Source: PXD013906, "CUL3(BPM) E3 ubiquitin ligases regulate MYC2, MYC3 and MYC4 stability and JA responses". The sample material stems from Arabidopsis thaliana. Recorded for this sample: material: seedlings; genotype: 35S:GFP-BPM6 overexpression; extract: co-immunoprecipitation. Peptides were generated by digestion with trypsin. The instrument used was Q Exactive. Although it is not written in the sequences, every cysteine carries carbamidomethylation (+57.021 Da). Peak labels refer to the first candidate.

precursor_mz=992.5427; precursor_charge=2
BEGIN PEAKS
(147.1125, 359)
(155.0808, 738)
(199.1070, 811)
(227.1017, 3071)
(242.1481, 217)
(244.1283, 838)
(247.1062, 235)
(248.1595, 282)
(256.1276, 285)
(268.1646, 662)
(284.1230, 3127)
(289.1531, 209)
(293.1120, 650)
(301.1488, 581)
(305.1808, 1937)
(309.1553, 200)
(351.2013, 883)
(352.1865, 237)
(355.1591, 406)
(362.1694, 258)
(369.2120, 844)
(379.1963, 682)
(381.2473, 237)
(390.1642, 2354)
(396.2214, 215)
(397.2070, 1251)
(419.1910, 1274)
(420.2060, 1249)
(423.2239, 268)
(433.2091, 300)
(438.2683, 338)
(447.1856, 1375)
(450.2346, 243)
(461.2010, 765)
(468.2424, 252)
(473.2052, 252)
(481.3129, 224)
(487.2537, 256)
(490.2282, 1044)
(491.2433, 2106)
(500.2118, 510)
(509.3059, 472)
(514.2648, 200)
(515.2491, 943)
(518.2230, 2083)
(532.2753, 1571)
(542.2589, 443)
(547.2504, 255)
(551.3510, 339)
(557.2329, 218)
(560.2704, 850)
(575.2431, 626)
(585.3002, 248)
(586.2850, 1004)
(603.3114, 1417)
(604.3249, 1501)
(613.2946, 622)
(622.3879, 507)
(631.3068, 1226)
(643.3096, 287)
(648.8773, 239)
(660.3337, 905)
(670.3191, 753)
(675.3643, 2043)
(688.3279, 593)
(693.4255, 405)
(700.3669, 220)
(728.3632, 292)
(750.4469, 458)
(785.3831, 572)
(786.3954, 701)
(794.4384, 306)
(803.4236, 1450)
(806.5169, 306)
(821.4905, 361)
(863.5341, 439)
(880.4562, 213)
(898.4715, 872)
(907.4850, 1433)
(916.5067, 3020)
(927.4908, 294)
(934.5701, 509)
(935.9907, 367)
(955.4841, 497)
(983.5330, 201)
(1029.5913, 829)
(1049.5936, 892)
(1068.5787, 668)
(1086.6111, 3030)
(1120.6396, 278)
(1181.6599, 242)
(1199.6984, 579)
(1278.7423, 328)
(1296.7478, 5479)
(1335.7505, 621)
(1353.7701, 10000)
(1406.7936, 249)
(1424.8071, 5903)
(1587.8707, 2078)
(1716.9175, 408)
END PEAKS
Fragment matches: {"1353.77": "y14+", "1424.81": "y15+", "1296.75": "y13+", "284.12": "int. GPE", "227.10": "int. PE", "1086.61": "y11+", "916.51": "y9+", "390.16": "int. PEY", "491.24": "y5+", "518.22": "int. PEYAG", "1587.87": "y16+", "675.36": "y7+", "305.18": "y3+", "532.28": "a5+", "604.32": "y6+", "803.42": "y8+", "907.49": "y18++", "603.31": "a6+", "447.19": "int. GPEY", "397.21": "b4+", "420.21": "y4+", "631.31": "b6+", "660.33": "a7+", "898.47": "b9+", "560.27": "b5+", "369.21": "a4+", "1029.59": "y10+", "199.11": "int. PE-CO", "461.20": "int. PEYA", "670.32": "b7-H2O+", "155.08": "int. GP", "786.40": "y8-NH3+", "379.20": "b4-H2O+", "1068.58": "b11+", "268.16": "b3+", "293.11": "int. EY", "613.29": "b6-H2O+", "1335.75": "y14-H2O+", "688.33": "b7+", "1199.70": "y12+", "785.38": "b8+", "622.39": "int. PLGILQ", "955.48": "b10+", "542.26": "b5-H2O+", "1716.92": "y17+", "935.99": "y19++", "147.11": "y1+", "1278.74": "y13-H2O+", "794.44": "y16++", "927.49": "y19-NH3++", "248.16": "y2+", "1406.79": "y15-H2O+", "1181.66": "b12+", "648.88": "y13++", "381.25": "int. PLGI", "242.15": "int. LQ", "880.46": "b9-H2O+", "983.53": "parent-H2O++"}
First choice: IGPEYAGPLGILQALADGTK
How sure: 99%
Modified residues: none; Molecular formula: C90H146N22O28; Calculated monoisotopic mass: 1983.0677 Da; Precursor mass error: +1.6 ppm; Matched intensity: 81%; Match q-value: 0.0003; Taxon: Arabidopsis thaliana; Order not fixed by the main ion series: none